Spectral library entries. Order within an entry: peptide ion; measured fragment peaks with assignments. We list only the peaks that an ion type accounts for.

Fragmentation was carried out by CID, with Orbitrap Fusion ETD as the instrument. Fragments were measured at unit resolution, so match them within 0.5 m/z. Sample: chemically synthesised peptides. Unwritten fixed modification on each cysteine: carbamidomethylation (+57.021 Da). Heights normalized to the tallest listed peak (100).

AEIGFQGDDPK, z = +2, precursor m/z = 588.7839
'201.0','14.6' (b2);'226.1','4.1' (y2-H2O);'244.2','47.6' (y2);'314.2','9.5' (b3);
'342.2','4.4' (y3-NH3);'359.2','6.8' (y3);'371.2','5.2' (b4);'474.3','7.3' (y4);
'488.8','100.0' (y9++);'490.3','6.7' (a5);'514.2','4.8' (y5-NH3);'518.3','11.1' (b5);
'531.3','26.9' (y5);'532.3','4.7' (y5 iso1);'544.3','19.6' (y10-H2O++);'580.0','49.4' (precursor-H2O++);
'646.3','13.1' (b6);'659.3','19.4' (y6);'660.3','4.6' (y6 iso1);'806.4','18.6' (y7);
'807.4','4.1' (y7 iso1);'818.4','6.9' (b8);'863.4','69.5' (y8);'864.4','18.0' (y8 iso1);
'915.4','6.5' (b9-H2O);'933.4','65.1' (b9);'934.4','14.6' (b9 iso1);'976.5','28.0' (y9);
'977.5','6.6' (y9 iso1)
Confidence in the match: near certain

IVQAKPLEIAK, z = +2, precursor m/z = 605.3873
'331.3','9.9' (y3);'341.2','15.0' (b3);'412.3','10.3' (b4);'499.5','36.0' (y9++);
'540.5','11.5' (b5);'548.7','53.5' (y10++);'573.4','16.8' (y5);'596.1','100.0' (precursor-H2O++);
'637.3','8.0' (b6);'670.5','61.7' (y6);'671.4','10.6' (y6 iso1);'798.6','24.1' (y7);
'869.5','36.2' (y8);'870.5','7.3' (y8 iso1);'879.6','10.2' (b8);'980.6','22.3' (y9-NH3);
'981.5','10.5' (y9-NH3 iso1);'992.7','10.7' (b9);'997.6','19.3' (y9);'1063.6','21.4' (b10)
Confidence in the match: near certain

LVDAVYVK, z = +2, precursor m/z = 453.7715
'185.2','22.8' (a2);'213.2','24.4' (b2);'328.3','4.2' (b3);'399.2','2.1' (b4);
'409.3','3.7' (y3);'444.6','10.0' (precursor-H2O++);'508.3','3.3' (y4);'509.2','1.2' (y4 iso1);
'579.4','5.7' (y5);'694.4','100.0' (y6);'695.4','28.3' (y6 iso1);'760.5','2.3' (b7);
'793.4','3.4' (y7);'794.5','1.2' (y7 iso1)
Confidence in the match: near certain

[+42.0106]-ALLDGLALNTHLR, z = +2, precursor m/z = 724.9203
'498.0','25.0' (y9++);'512.3','24.5' (b5);'526.3','10.1' (y4);'625.4','17.0' (b6);
'640.3','21.4' (y5);'668.4','19.2' (y12++ or a7);'715.7','100.0' (precursor-H2O++);'753.4','23.5' (y6);
'792.5','9.6' (b8-NH3);'824.5','37.8' (y7);'994.6','17.9' (y9);'1109.6','18.2' (y10)
Confidence in the match: very likely